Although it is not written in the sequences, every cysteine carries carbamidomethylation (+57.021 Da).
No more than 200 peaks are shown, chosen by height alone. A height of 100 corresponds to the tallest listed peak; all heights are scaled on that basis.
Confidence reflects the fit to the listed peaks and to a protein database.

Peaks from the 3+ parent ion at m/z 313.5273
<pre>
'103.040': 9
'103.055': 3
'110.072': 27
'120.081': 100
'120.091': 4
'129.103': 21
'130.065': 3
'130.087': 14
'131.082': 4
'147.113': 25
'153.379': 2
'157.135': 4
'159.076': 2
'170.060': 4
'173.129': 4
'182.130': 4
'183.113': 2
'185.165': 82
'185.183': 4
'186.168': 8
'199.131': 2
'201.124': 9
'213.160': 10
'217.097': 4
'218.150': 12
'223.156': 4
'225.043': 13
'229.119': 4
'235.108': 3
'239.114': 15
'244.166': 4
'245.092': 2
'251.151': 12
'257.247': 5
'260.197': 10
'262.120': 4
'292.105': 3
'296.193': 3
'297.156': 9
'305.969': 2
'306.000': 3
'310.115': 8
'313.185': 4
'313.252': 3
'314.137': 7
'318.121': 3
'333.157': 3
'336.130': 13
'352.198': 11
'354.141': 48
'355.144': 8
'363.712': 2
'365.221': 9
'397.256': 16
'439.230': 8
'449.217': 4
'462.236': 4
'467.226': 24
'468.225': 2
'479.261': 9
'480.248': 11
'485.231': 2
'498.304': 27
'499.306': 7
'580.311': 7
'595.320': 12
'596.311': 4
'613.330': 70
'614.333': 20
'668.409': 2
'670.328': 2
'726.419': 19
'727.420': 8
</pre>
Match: IVIDTHLK
Probability correct: 99%
PTMs: none | Error: +0.4 ppm | Share of listed intensity explained: 64% | Bond coverage: 6 of 7 | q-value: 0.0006 | From protein: Riboflavin biosynthesis protein RibD (ribD, Q186Q7)
Annotated peaks: 110.072 Imm-H; 129.103 y1-H2O; 130.087 y1-NH3; 147.113 y1; 185.165 a2; 186.168 a2 isotope; 199.131 y3++; 201.124 int. ID-CO; 213.160 b2; 223.156 int. HL-CO; 229.119 int. ID; 239.114 int. TH; 251.151 int. HL; 260.197 y2; 336.130 int. DTH-H2O; 352.198 int. THL; 354.141 int. DTH; 355.144 int. DTH isotope; 363.712 y6++; 397.256 y3; 467.226 int. IDTH; 468.225 int. IDTH isotope; 498.304 y4; 499.306 y4 isotope; 595.320 y5-H2O; 596.311 y5-NH3; 613.330 y5; 614.333 y5 isotope; 726.419 y6; 727.420 y6 isotope

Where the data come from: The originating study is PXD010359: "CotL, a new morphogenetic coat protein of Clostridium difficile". Species sampled: Clostridioides difficile 630. Experimental condition: strain: 630; material: spores; extract: total spore proteins, urea 8 M. Peptides were produced with trypsin as the protease. Fragmentation by HCD; spectra measured on Q Exactive HF.